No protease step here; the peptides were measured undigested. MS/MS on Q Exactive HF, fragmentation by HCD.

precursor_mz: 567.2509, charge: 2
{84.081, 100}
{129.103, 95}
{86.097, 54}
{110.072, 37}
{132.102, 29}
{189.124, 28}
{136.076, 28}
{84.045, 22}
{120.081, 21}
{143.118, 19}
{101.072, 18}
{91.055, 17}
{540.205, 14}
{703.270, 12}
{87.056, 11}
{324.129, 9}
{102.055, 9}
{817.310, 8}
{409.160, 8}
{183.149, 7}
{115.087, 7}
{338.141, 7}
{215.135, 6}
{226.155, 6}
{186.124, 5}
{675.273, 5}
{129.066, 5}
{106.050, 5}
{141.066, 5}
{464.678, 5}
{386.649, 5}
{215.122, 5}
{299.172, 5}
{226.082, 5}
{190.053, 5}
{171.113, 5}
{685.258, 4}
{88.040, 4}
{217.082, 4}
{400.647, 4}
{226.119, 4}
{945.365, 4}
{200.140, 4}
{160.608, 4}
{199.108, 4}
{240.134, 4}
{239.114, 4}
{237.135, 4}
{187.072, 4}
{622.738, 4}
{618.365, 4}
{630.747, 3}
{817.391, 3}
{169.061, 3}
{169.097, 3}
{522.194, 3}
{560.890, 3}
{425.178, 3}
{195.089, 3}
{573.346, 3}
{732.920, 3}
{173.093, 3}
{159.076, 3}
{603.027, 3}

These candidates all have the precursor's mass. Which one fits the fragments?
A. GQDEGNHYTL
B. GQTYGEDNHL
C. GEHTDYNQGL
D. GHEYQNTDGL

GEHTDYNQGL (C). Compare the matched b and y ions: 1 for A, 1 for B, 10 for C and 5 for D.

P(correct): 99%
Interpreted peaks:
- 132.102: y1
- 189.124: y2
- 187.072: b2
- 324.129: b3
- 425.178: b4
- 540.205: b5
- 703.270: b6
- 817.310: b7
- 409.160: b7++
- 945.365: b8
- 171.113: y2-H2O
- 299.172: y3-H2O
- 169.061: b2-H2O
- 522.194: b5-H2O
- 685.258: b6-H2O
- 400.647: b7-NH3++
- 464.678: b8-NH3++
- 159.076: a2
- 675.273: a6
- 84.045: E-H2O immonium
- 86.097: L/I immonium
- 87.056: N immonium
- 88.040: D immonium
- 101.072: Q immonium
- 102.055: E immonium
- 110.072: H immonium
- 136.076: Y immonium